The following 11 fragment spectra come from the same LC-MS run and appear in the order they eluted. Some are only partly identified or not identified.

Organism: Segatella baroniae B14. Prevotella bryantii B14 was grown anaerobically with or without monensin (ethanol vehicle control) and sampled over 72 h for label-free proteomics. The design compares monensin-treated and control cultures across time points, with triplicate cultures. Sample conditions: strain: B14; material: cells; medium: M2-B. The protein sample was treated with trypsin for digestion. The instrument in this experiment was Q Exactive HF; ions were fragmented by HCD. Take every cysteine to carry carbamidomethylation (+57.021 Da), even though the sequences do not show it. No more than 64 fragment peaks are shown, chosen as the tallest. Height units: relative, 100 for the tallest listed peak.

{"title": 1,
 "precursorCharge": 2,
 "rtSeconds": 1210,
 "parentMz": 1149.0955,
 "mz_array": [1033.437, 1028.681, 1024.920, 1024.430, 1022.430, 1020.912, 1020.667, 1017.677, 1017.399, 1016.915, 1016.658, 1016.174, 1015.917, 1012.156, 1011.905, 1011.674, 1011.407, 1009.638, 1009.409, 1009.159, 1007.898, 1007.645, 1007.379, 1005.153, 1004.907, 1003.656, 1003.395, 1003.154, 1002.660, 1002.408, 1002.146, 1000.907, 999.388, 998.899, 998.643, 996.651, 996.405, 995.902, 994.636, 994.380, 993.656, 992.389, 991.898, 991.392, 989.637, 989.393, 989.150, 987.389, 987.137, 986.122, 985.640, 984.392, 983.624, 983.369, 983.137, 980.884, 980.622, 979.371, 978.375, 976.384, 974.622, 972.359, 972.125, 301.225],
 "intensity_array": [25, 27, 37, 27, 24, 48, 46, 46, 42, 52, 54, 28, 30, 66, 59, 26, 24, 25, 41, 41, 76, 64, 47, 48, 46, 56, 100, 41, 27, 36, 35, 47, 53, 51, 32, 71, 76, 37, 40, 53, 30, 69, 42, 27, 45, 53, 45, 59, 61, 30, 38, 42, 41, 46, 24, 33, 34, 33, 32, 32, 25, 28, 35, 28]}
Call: not identified

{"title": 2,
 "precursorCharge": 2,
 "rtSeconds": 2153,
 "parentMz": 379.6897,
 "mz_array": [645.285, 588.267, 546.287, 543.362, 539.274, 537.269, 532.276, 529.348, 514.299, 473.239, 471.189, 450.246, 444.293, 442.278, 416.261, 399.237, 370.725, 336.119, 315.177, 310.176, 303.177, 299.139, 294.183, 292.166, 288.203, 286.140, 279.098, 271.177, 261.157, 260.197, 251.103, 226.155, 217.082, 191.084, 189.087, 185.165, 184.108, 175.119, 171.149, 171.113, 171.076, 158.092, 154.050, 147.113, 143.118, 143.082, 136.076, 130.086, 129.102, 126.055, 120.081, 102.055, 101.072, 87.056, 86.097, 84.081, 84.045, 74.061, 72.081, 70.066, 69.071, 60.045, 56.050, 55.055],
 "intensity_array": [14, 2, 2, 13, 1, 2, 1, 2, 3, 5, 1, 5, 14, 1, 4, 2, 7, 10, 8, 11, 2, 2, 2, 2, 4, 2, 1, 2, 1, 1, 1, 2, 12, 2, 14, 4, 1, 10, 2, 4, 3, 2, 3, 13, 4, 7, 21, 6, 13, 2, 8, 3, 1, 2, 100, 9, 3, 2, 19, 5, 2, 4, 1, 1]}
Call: IGDDNPK
Assignment confidence: 50%
What each peak is: y1 = 147.113, y4 = 473.239, y5 = 588.267, y6 = 645.285, b2 = 171.113, b3 = 286.140, y1-H2O = 129.102, y1-NH3 = 130.086, y2-H2O = 226.155, a2 = 143.118, imm. P = 70.066, imm. K-NH3 = 84.081, imm. L/I = 86.097, imm. N = 87.056

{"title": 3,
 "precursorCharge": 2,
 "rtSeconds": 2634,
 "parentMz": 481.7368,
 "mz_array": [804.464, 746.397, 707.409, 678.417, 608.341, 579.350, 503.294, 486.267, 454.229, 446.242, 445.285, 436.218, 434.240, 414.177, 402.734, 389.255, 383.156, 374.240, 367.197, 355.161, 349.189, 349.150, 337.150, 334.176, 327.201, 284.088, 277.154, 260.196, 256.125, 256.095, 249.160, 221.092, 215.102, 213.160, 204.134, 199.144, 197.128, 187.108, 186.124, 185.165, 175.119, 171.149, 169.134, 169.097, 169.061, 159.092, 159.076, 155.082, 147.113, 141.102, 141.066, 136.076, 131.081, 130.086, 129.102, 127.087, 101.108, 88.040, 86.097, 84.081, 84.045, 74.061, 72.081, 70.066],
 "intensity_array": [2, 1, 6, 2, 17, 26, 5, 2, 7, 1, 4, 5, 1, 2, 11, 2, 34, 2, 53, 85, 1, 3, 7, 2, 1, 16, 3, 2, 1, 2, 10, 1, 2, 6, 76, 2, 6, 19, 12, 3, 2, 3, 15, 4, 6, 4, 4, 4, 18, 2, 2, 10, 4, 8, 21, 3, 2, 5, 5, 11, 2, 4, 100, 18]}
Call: ESGWNTIR
Assignment confidence: 65%
What each peak is: y1 = 175.119, y3 = 389.255, y4 = 503.294, y6 = 746.397, y4-NH3 = 486.267, b3-H2O = 256.095, imm. T = 74.061, imm. E-H2O = 84.045, imm. L/I = 86.097, imm. W = 159.092
Looks chimeric with: TGPVYANLK [z=2] - y1 = 147.113, b2 = 159.076, y2 = 260.196, y3 = 374.240, y5 = 608.341, y6 = 707.409, y7 = 804.464

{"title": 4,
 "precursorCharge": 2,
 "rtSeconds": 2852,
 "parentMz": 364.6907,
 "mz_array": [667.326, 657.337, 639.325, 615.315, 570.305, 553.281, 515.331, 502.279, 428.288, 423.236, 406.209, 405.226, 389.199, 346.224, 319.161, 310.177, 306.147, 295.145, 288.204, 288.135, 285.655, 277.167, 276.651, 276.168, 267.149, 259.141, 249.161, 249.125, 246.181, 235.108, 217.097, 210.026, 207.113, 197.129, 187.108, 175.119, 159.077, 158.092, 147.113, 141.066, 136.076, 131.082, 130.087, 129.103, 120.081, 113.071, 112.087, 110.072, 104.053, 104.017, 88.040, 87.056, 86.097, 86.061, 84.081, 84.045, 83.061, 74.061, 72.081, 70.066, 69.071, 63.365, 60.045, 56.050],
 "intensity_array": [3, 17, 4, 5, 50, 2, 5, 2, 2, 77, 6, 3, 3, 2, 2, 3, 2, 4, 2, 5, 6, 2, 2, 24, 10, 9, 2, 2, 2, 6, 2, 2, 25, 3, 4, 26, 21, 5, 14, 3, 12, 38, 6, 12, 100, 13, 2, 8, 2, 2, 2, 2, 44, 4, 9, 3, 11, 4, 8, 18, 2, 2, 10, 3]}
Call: unidentified

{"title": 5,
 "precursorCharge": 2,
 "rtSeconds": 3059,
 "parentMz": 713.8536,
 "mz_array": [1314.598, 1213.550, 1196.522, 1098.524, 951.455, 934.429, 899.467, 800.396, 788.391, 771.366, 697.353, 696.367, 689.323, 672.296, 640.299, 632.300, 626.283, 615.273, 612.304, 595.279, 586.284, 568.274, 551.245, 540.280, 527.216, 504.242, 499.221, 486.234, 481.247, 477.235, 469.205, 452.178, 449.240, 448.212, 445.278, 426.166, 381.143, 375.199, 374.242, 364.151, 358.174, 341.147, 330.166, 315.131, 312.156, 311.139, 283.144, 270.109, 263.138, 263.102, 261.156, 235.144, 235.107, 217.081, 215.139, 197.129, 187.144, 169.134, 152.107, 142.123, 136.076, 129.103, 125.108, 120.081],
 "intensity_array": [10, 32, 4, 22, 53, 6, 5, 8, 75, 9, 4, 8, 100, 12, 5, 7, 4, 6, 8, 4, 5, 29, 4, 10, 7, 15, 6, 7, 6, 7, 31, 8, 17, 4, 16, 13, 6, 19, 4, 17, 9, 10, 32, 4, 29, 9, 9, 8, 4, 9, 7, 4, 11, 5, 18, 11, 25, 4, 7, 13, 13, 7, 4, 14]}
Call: GGINGEVGYVYNGK
Assignment confidence: 60%
What each peak is: y4 = 481.247, y7 = 800.396, y8 = 899.467, y1-H2O = 129.103, imm. Y = 136.076
Looks chimeric with: LTDFYVGQENNK [z=2] - b2 = 215.139, y2 = 261.156, b3 = 330.166, y3 = 375.199, b4 = 477.235, y4 = 504.242, y5 = 632.300, b5 = 640.299, y6 = 689.323, y7 = 788.391, y8 = 951.455, y9 = 1098.524, y10 = 1213.550, y11 = 1314.598

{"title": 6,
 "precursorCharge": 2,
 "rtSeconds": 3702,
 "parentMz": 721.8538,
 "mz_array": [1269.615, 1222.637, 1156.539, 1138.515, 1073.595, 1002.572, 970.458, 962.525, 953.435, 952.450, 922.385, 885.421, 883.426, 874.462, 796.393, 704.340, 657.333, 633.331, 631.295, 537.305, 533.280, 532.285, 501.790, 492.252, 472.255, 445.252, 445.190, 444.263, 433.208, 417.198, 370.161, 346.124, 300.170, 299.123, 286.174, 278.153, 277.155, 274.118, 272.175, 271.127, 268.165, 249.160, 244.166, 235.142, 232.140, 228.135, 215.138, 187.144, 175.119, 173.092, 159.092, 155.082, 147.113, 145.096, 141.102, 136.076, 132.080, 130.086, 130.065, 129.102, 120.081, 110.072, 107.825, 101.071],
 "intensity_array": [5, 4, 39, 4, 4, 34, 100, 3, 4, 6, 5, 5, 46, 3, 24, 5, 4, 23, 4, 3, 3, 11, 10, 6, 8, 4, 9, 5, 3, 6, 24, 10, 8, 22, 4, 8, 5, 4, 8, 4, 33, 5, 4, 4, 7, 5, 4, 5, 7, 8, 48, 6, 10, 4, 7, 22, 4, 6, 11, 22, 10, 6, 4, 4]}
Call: no reliable match
Some peaks fit a peptide that may have been co-isolated: ATLWSSYTSNVGR [z=2] - b2 = 173.092, y1 = 175.119, y2 = 232.140, b3 = 286.174, y4 = 445.252, b4 = 472.255, y5 = 532.285, y6 = 633.331, y7 = 796.393, y8 = 883.426, y9 = 970.458, y10 = 1156.539, y11 = 1269.615

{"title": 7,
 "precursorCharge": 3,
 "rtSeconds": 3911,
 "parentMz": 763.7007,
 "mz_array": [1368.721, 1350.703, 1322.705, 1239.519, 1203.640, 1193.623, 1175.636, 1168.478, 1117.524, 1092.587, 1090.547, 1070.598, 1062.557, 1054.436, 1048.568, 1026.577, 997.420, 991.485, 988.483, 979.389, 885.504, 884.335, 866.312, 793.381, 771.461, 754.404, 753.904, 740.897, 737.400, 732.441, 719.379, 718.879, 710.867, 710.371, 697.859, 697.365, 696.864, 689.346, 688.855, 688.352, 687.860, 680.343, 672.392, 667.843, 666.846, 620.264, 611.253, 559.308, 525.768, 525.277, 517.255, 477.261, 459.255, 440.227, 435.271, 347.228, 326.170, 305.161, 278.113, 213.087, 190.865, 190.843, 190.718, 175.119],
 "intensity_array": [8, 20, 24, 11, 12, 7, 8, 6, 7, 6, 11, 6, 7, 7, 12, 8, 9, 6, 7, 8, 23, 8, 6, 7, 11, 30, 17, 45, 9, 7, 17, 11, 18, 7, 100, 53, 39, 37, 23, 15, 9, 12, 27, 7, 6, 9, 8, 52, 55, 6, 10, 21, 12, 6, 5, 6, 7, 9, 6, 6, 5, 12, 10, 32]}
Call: no confident match
Some peaks fit a peptide that may have been co-isolated: ESENHETGLGNAYNVLPDLSK [z=3] - y3 = 347.228, y5 = 559.308, y6 = 672.392, y7 = 771.461, b8 = 884.335, y8 = 885.504, b9 = 997.420, y9 = 1048.568, b12 = 1239.519

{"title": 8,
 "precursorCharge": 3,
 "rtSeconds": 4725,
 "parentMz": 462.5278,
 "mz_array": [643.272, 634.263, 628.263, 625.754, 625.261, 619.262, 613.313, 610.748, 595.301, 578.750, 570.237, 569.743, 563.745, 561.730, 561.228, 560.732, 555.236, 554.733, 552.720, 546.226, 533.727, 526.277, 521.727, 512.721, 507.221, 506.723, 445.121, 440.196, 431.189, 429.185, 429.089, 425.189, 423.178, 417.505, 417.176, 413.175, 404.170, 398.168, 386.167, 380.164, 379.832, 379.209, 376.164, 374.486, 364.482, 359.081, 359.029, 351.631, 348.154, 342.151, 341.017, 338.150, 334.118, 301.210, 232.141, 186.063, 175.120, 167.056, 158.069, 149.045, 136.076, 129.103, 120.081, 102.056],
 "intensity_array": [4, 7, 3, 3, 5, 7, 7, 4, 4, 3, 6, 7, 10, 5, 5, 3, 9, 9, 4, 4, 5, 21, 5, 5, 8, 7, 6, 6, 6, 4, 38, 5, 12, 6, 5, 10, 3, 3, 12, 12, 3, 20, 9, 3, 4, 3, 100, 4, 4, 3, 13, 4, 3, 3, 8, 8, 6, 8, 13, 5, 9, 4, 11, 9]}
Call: unassigned

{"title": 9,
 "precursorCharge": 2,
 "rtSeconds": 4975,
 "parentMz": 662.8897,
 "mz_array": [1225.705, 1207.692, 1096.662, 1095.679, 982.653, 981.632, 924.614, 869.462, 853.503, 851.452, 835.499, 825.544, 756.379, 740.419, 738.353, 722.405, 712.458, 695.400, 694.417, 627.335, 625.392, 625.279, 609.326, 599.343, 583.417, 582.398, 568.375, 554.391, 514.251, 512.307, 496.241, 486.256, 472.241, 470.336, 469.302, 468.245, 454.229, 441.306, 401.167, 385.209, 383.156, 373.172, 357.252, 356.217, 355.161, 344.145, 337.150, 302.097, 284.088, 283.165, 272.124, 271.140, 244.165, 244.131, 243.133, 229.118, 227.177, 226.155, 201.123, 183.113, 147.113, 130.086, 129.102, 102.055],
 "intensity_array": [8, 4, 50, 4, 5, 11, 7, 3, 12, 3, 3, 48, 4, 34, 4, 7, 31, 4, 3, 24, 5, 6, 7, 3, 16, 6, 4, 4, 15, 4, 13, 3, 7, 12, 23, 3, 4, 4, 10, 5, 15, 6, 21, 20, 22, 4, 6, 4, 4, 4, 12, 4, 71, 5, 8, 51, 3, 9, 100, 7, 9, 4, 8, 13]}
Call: ELIDEILAALPK
Assignment confidence: 35%
What each peak is: y1 = 147.113, y2 = 244.165, y3 = 357.252, b2 = 243.133, b3 = 356.217, y1-H2O = 129.102, y1-NH3 = 130.086, y2-H2O = 226.155, a1 = 102.055
Looks chimeric with: VENGVLEILLPK [z=2] - b2 = 229.118, y4 = 470.336, y5 = 583.417, y6 = 712.458, y7 = 825.544, y8 = 924.614, y9 = 981.632, y10 = 1095.679

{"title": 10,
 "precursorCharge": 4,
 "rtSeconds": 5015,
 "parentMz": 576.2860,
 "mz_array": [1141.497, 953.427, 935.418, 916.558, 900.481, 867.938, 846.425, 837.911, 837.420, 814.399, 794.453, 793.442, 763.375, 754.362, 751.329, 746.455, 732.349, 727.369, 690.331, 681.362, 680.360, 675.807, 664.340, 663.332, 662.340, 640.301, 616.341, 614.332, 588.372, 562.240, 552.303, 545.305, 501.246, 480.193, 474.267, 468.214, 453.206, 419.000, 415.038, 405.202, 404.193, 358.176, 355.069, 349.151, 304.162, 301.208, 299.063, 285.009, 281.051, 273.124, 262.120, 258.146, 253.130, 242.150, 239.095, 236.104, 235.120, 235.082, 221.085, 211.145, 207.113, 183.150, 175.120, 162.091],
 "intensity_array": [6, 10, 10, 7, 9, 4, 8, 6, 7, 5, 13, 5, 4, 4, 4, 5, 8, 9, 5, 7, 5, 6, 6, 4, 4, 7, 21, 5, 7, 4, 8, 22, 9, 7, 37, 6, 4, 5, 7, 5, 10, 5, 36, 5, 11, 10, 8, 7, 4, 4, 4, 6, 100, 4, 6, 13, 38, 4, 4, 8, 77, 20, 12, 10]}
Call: unassigned

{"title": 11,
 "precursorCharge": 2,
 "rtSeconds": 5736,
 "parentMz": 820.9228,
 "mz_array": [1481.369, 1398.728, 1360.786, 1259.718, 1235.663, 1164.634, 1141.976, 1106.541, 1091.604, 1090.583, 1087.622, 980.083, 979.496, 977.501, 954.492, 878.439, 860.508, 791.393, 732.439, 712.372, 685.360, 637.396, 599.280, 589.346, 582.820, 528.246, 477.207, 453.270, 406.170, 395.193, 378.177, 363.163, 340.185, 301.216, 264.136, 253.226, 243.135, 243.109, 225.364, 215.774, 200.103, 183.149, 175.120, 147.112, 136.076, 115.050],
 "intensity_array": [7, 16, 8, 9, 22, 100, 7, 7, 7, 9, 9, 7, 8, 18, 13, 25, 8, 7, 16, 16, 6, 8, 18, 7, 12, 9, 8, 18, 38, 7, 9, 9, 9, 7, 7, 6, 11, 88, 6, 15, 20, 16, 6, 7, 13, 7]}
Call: unknown